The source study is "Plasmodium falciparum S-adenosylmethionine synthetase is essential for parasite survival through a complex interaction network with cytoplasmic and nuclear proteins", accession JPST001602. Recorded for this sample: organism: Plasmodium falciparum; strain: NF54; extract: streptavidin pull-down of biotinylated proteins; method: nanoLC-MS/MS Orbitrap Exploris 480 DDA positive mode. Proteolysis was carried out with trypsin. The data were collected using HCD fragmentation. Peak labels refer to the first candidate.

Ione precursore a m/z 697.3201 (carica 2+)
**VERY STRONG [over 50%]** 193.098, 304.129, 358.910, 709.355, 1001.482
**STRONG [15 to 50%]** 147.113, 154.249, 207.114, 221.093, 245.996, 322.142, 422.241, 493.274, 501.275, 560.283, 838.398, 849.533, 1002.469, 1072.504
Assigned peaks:
147.113	y1+
193.098	a2+
221.093	b2+
304.129	b3-H2O+
322.142	b3+
422.241	y3+
493.274	y4+
709.355	y6+
838.398	y7+
1072.504	y9+
Ranked matches:
1. GYTAYESEAFQK (99%)
Calculated monoisotopic mass: 1392.6198 Da | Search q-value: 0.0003 | Neutral mass: 1392.626 Da | Residues whose order the peaks leave open: G1-Y2, A4-Y5, S7-E8, F10-Q11